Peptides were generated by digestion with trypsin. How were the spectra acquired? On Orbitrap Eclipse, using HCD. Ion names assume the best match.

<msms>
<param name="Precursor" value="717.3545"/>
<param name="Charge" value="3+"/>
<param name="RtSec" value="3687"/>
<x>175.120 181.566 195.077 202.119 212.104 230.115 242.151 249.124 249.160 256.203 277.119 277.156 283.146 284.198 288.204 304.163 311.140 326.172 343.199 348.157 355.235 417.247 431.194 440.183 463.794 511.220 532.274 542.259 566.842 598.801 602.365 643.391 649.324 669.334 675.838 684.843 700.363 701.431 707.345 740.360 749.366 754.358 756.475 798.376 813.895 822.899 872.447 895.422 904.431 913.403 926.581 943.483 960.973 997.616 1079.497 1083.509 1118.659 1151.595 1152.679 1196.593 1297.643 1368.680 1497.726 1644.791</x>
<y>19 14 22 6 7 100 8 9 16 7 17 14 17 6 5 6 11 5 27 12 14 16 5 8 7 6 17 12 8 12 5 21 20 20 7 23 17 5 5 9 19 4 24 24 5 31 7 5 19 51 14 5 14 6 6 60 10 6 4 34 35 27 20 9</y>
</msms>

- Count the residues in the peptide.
  The peptide has 17 residues.

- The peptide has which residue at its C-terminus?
  The residue is arginine (R).

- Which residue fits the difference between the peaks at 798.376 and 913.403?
  Between the peaks lies a gap of 115.027, matching aspartate (D), for which the residue mass is 115.027.

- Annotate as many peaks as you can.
  175.120 -> y1, 202.119 -> a2, 212.104 -> b2-H2O, 230.115 -> b2, 242.151 -> QL internal, 249.124 -> FE-CO internal, 249.160 -> LY-CO internal, 256.203 -> LK(+42.01)-CO internal, 277.119 -> FE internal, 277.156 -> LY internal, 283.146 -> YF-CO internal, 284.198 -> LK(+42.01) internal, 304.163 -> y2, 311.140 -> YF internal, 326.172 -> b3-NH3, 343.199 -> b3, 348.157 -> FEA internal, 417.247 -> y3, 440.183 -> YFE internal, 511.220 -> YFEA internal, 532.274 -> y4, 542.259 -> y8++, 598.801 -> y9++, 649.324 -> y10++, 669.334 -> y5, 675.838 -> y11-H2O++, 684.843 -> y11++, 740.360 -> y12-H2O++, 749.366 -> y12++, 798.376 -> y6, 813.895 -> y13-H2O++, 822.899 -> y13++, 895.422 -> y14-H2O++, 904.431 -> y14++, 913.403 -> y7, 960.973 -> y15++, 1083.509 -> y8, 1196.593 -> y9, 1297.643 -> y10, 1368.680 -> y11, 1497.726 -> y12, 1644.791 -> y13

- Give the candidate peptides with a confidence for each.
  {"TQLYFEATLK(+42.01)DEHDLER": "99%"}

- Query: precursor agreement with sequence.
  The computed m/z is 717.3515; the error is therefore +4.1 ppm.

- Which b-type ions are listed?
  b2 and b3.

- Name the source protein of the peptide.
  Eukaryotic translation initiation factor 3 subunit C (NIP1, P32497), residues 411 to 427.

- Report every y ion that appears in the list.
  y1, y2, y3, y4, y5, y6, y7, y8, y9, y10, y11, y12, y13, y14 and y15.